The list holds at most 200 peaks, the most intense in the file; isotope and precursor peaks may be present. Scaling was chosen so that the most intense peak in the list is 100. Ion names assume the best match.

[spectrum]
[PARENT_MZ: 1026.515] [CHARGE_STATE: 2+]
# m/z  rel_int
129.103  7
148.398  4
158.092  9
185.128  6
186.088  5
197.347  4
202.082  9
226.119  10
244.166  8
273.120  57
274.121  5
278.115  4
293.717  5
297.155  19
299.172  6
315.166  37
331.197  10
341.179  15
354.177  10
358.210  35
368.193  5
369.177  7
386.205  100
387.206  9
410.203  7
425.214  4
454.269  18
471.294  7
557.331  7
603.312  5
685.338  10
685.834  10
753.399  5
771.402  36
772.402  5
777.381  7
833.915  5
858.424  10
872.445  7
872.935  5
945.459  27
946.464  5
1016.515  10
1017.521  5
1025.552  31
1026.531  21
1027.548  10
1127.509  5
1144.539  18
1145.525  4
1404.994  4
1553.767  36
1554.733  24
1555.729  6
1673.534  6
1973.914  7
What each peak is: 244.166 [y2], 331.197 [y3], 603.312 [y6], 771.402 [y8], 858.424 [y9], 945.459 [y10], 1016.515 [y11], 1144.539 [y12], 685.338 [y14²⁺], 1553.767 [y16], 777.381 [y16²⁺], 833.915 [y17²⁺], 315.166 [b3], 386.205 [b4], 129.103 [y1-H2O], 753.399 [y8-H2O], 297.155 [b3-H2O], 368.193 [b4-H2O], 369.177 [b4-NH3], 358.210 [a4], 158.092 [internal NA-CO], 185.128 [internal AI], 186.088 [internal NA], 202.082 [internal SN], 226.119 [internal PQ], 273.120 [internal SNA], 299.172 [internal NAI], 354.177 [internal PQQ], 410.203 [internal PSPQ], 425.214 [internal PQQA], 274.121 [internal SNA isotope], 387.206 [b4 isotope], 685.834 [y14²⁺ isotope], 772.402 [y8 isotope], 946.464 [y10 isotope], 1017.521 [y11 isotope]
Candidates:
1) ISNAIPSPQQASSPAGSQSPK: 90%
Modifications: none | Elemental formula: C86H142N26O32 | Calculated mass: 2051.0283 Da | Explained intensity: 74% | Protein: phosphoserine phosphatase (NCU02004, Q7SFM8) | Taxon: Neurospora crassa | Observed mass: 2051.015 Da | Residues whose order the peaks leave open: I1-N3, P6-S7, P8-Q9, P14-A15, G16-Q18, P20-K21

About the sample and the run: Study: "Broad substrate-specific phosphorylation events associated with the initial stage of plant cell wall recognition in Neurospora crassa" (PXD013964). The sample is from Neurospora crassa. Experimental condition: strain: FGSC 2489; genotype: wild type; medium: Vogel's salts, pre-grown on 2% sucrose; treatment: cellobiose; dose: 0.5%; time: 2 minute. Proteolytic enzyme: trypsin. Analysis was carried out on Q Exactive.